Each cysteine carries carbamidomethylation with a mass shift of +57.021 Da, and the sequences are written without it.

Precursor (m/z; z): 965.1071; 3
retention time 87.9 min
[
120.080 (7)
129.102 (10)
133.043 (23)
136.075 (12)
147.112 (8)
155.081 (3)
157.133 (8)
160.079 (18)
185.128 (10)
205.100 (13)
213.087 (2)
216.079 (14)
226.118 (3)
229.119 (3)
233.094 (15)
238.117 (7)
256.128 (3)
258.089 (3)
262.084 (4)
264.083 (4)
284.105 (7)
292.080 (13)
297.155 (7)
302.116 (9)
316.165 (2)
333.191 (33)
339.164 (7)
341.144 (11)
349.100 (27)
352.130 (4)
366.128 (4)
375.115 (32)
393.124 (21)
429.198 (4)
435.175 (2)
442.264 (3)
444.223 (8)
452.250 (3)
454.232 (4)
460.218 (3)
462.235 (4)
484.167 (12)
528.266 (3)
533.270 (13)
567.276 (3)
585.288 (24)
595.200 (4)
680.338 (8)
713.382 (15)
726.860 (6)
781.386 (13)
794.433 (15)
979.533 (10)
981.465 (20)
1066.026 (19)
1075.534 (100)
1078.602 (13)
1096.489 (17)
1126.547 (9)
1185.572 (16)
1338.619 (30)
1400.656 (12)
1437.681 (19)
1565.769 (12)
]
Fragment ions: {"y1": 147.112, "y2": 333.191, "y3": 462.235, "y4": 533.270, "y5": 680.338, "y6": 781.386, "y8": 981.465, "y9": 1096.489, "y11": 1338.619, "y12": 1437.681, "y13": 1565.769, "y19++": 1075.534, "y21++": 1185.572, "b2": 233.094, "b3": 393.124, "y1-H2O": 129.102, "y2-NH3": 316.165, "y3-H2O": 444.223, "b3-H2O": 375.115, "a2": 205.100, "internal-PG": 155.081, "internal-LD": 229.119, "internal-PGT-H2O": 238.117, "internal-PGT": 256.128, "internal-TC": 262.084, "internal-CM-CO": 264.083, "internal-CM": 292.080, "internal-CMG": 349.100, "internal-MGY": 352.130, "internal-ELDA": 429.198, "internal-PGTTLD": 585.288, "imm F": 120.080, "imm C(cam)": 133.043, "imm Y": 136.075}
Match: MTCMGYPGTTLDKVELDAETFAEWK
Chance of being right: 99%
Modifications: only the fixed ones; Elemental formula: C127H193N29O42S3; Precursor mass error: -0.9 ppm; Share of listed intensity explained: 69%; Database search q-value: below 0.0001; Protein: Alpha-N-acetylgalactosaminidase (Naga, Q9QWR8); Protein's organism: Mus musculus; Precursor neutral mass: 2892.299 Da; Stretches of unproven order: M1-T2, G5-Y6, P7-D12, E15-L16, A18-E19

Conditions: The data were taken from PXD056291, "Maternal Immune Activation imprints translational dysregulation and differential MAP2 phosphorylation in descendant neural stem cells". The sample analysed here came from Mus musculus. Sample details: material: neural stem cell line from fetal forebrain. The enzyme used for digestion was trypsin. The mass spectrometer used for acquisition was Q Exactive.